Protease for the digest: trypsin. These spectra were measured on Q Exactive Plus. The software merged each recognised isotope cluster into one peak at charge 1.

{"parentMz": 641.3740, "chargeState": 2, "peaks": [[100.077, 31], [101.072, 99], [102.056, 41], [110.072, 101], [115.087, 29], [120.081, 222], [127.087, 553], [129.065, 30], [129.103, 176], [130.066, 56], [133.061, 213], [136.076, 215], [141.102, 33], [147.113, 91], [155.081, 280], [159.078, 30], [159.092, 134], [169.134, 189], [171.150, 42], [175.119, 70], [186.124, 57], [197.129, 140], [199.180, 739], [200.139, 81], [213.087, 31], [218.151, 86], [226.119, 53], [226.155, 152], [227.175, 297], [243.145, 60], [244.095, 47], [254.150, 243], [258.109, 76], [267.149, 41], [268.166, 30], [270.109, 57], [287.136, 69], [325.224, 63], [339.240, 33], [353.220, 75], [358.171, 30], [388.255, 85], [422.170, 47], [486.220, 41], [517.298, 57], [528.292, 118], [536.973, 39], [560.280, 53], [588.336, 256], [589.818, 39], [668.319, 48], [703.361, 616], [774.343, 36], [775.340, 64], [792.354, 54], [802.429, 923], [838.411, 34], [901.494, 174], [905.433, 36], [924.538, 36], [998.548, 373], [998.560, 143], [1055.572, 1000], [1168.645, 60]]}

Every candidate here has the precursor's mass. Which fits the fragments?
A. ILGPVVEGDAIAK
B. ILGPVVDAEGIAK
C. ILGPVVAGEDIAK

Chosen: B (ILGPVVDAEGIAK). Matching the b and y ions to the spectrum gives 11 for A, 13 for B and 10 for C.

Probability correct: 99%
Fragment ions: 147.113 y1; 218.151 y2; 388.255 y4; 517.298 y5; 588.336 y6; 703.361 y7; 802.429 y8; 901.494 y9; 998.548 y10; 1055.572 y11; 528.292 y11++; 1168.645 y12; 227.175 b2; 129.103 y1-H2O; 200.139 y2-H2O; 199.180 a2; 127.087 internal GP-CO; 155.081 internal GP; 169.134 internal PV-CO; 197.129 internal PV; 254.150 internal GPV; 258.109 internal AEG; 268.166 internal LGP; 353.220 internal GPVV; 102.056 imm E